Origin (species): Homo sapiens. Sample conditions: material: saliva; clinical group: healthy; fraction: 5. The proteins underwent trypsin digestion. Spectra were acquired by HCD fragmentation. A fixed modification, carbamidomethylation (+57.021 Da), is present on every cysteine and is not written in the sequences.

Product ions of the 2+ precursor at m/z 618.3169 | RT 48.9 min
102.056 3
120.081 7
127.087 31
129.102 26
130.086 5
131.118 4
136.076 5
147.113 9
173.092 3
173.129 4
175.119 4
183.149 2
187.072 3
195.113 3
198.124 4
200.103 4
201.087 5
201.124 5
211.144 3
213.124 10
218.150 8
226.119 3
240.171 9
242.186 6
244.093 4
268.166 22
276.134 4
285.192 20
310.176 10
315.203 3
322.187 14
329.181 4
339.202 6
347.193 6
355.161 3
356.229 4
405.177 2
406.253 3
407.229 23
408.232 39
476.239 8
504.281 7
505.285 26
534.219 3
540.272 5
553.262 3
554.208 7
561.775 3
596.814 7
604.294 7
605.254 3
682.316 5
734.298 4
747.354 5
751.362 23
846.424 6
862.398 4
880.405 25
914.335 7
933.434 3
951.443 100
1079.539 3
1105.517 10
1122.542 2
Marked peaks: 147.113 y1, 218.150 y2, 347.193 y3, 476.239 y4, 604.294 y5, 751.362 y6, 880.405 y7, 951.443 y8, 1079.539 y9, 540.272 y9²⁺, 285.192 b2, 356.229 b3, 130.086 y1-NH3, 201.124 y2-NH3, 329.181 y3-H2O, 862.398 y7-H2O, 933.434 y8-H2O, 268.166 b2-NH3, 339.202 b3-NH3, 129.102 a1, 173.092 int(AE-CO), 201.087 int(AE), 276.134 int(FQ), 405.177 int(EFQ), 534.219 int(EFQE), 102.056 imm E, 120.081 imm F
Sequences that fit:
* (+43.01)-LKAEFQEEAK | 99%
PTMs: carbamylation on the N-terminus | Chemical formula: C54H86N14O19 | Calculated monoisotopic mass: 1234.6194 Da | Backbone bonds with an ion: 9 of 9 | Protein match: Desmoplakin (DSP, P15924) | Location: 1330-1339 | Protein's organism: Homo sapiens | Order taken from the database: none